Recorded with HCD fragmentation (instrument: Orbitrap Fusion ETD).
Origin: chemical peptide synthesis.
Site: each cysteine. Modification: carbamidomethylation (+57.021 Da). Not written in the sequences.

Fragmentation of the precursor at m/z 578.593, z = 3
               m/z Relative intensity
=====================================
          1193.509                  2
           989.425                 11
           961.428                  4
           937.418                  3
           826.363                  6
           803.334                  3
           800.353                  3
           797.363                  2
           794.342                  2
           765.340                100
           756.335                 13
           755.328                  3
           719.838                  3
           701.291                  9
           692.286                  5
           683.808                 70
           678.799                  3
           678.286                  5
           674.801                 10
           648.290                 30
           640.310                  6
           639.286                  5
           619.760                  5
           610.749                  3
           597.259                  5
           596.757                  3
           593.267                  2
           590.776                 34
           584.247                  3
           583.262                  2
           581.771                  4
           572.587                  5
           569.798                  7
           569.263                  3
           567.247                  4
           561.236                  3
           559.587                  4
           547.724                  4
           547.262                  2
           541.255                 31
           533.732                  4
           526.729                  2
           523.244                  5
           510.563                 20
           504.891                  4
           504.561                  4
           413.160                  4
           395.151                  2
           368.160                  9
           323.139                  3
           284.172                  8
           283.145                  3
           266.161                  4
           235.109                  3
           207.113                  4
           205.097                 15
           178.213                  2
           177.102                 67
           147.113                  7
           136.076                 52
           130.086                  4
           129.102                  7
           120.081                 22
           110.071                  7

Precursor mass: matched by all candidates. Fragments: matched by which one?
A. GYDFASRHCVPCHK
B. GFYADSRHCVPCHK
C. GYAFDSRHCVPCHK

B. b and y ions with a match: 13 for A, 17 for B and 14 for C.

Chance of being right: 99%
Peak labels: immonium H at 110.071, immonium F at 120.081, y1-H2O at 129.102, y1-NH3 at 130.086, immonium Y at 136.076, y1 at 147.113, a2 at 177.102, b2 at 205.097, int. YA-CO at 207.113, int. YA at 235.109, y2-H2O at 266.161, y2 at 284.172, b3 at 368.160, int. PCH at 395.151, y12+++ at 510.563, y4-H2O at 523.244, y4 at 541.255, y8++ at 547.262, b9++ at 547.724, y13+++ at 559.587, parent-H2O+++ at 572.587, y9-H2O++ at 581.771, y9++ at 590.776, b10++ at 597.259, y10-H2O++ at 639.286, y10++ at 648.290, y11-H2O++ at 674.801, y11++ at 683.808, y12-H2O++ at 756.335, y12++ at 765.340, b13++ at 794.342, b7 at 797.363, y6 at 800.353, y7 at 937.418, b10 at 1193.509